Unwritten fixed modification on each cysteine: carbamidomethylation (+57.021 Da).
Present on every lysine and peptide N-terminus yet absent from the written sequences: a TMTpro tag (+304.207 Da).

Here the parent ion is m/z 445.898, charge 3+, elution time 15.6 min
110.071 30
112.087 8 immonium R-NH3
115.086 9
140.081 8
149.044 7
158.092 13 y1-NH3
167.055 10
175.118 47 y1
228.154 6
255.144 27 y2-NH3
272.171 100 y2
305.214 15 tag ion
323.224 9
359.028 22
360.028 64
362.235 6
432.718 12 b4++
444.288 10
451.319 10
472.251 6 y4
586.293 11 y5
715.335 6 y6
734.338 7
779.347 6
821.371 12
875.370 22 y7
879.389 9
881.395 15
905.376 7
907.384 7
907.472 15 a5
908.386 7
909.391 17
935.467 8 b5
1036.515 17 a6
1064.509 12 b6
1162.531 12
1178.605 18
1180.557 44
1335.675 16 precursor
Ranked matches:
1. RCENAEPR | almost certain, 99%
Calculated mass: 1334.6686 Da | Explained intensity: 48% | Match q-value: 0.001 | Species: Mus musculus | Measured neutral mass: 1334.672 Da

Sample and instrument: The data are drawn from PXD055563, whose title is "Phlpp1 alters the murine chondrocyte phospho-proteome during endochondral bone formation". Sample origin: Mus musculus. Sample conditions: material: chondrocytes; extract: total protein (unenriched); fraction: 11. Protein cleavage by trypsin. These spectra were measured on Orbitrap Fusion Lumos.